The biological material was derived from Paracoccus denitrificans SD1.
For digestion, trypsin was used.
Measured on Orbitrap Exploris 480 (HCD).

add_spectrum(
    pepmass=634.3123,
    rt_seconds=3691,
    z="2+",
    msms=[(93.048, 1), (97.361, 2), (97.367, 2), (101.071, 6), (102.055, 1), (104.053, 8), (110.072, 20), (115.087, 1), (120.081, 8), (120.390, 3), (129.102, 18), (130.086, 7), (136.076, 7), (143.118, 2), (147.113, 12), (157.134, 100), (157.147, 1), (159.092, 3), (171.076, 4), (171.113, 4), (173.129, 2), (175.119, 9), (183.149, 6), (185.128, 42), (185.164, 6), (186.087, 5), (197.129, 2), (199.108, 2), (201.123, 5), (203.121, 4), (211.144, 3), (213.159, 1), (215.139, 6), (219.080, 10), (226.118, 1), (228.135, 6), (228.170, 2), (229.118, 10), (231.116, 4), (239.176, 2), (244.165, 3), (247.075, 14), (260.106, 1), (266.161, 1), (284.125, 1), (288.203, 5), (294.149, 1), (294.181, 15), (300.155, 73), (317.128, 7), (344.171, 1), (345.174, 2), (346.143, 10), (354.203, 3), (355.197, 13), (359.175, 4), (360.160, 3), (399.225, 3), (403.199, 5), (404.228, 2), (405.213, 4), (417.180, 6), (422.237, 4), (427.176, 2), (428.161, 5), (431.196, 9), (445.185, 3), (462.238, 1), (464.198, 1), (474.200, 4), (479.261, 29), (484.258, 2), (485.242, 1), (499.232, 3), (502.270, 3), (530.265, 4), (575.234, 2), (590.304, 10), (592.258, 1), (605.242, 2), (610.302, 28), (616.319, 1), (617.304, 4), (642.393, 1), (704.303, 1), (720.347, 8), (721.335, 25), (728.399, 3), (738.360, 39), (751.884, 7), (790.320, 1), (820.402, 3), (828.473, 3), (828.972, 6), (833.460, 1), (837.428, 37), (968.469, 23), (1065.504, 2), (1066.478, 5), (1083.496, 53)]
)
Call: ALDMVQMGQFK - secure, 99%
Monoisotopic mass: 1266.6101 Da
Mass error: -0.0 ppm
Share of listed intensity explained: 77%
Cleavages seen: 9 of 10
Protein match: Spermidine/putrescine import ATP-binding protein PotA (potA, A1B401)
Protein's organism: Paracoccus denitrificans
Neutral mass: 1266.610 Da
Order not fixed by the main ion series: A1-L2
Fragment annotation: 147.113 is y1+; 294.181 is y2+; 422.237 is y3+; 479.261 is y4+; 610.302 is y5+; 738.360 is y6+; 837.428 is y7+; 968.469 is y8+; 1083.496 is y9+; 185.128 is b2+; 300.155 is b3+; 431.196 is b4+; 530.265 is b5+; 129.102 is y1-H2O+; 130.086 is y1-NH3+; 404.228 is y3-H2O+; 405.213 is y3-NH3+; 462.238 is y4-NH3+; 721.335 is y6-NH3+; 820.402 is y7-NH3+; 1066.478 is y9-NH3+; 157.134 is a2+; 403.199 is a4+; 502.270 is a5+; 186.087 is GQ internal; 201.123 is LD-CO internal; 203.121 is MV-CO internal; 219.080 is DM-CO internal; 228.135 is VQ internal; 229.118 is LD internal; 231.116 is MV internal; 247.075 is DM internal; 260.106 is QM internal; 317.128 is QMG internal; 346.143 is DMV internal; 359.175 is MVQ internal; 360.160 is LDM internal; 445.185 is QMGQ internal; 464.198 is MGQF internal; 474.200 is DMVQ internal; 101.071 is immonium Q; 104.053 is immonium M; 120.081 is immonium F